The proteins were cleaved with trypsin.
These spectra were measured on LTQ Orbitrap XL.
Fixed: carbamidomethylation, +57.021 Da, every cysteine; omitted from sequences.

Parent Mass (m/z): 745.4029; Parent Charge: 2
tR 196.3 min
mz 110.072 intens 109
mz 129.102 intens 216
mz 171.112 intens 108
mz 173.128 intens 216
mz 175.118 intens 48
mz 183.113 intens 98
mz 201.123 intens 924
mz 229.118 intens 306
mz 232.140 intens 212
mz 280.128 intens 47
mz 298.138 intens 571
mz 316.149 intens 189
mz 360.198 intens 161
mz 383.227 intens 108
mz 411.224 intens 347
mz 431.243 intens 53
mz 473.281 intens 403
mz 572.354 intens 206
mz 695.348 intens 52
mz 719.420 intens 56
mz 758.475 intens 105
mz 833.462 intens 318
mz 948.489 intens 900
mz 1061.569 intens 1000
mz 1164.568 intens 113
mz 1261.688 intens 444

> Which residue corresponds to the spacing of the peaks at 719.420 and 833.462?
Spacing 114.042 -> asparagine (N), residue mass 114.043.

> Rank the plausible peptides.
1. EVSIIDNFVLQGR, probability 0.99

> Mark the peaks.
175.12: y1; 232.14: y2; 360.20: y3; 473.28: y4; 572.35: y5; 719.42: y6; 833.46: y7; 948.49: y8; 1061.57: y9; 1261.69: y11; 229.12: b2; 316.15: b3; 298.14: b3-H2O; 411.22: b4-H2O; 201.12: a2

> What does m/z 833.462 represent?
The annotation at m/z 833.462 is y7, which stands for the last 7 residues (NFVLQGR), charge 1+.

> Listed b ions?
b2 and b3.

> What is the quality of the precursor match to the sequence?
A theoretical m/z of 745.4041 puts the error at -1.6 ppm.